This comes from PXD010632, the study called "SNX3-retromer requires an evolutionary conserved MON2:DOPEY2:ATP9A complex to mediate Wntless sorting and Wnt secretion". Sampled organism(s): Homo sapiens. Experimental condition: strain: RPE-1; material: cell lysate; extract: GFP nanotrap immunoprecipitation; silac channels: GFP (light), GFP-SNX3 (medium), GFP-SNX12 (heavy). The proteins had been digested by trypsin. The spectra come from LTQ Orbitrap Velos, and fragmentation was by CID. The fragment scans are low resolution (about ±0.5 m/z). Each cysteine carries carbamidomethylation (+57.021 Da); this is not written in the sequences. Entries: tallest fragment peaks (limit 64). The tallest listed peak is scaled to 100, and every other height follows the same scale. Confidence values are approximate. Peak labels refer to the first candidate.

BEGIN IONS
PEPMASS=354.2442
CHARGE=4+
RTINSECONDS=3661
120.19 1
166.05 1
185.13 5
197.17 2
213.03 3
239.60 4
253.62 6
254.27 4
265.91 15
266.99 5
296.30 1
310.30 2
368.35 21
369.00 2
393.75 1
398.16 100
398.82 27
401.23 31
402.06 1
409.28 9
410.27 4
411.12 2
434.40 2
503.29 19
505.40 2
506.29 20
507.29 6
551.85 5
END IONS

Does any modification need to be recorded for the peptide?
Yes. The peptide carries the following: a heavy SILAC label on K9, a heavy SILAC label on K12 and a heavy SILAC label on R13.

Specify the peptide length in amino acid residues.
It contains 13 residues.

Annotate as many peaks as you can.
y4+ (505.40); y7++ (398.16); y7+++ (265.91); y9++ (503.29); y10++ (551.85); y10+++ (368.35); y11+++ (401.23); b2+ (213.03); b4+ (409.28); b5+ (506.29); b5+ M+1 (507.29)

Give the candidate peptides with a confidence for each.
1) IVVPPLPGK[Label:13C(6)15N(2)]ALK[Label:13C(6)15N(2)]R[Label:13C(6)15N(4)]	very strong, 99%

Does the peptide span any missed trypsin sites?
Missed sites: 0.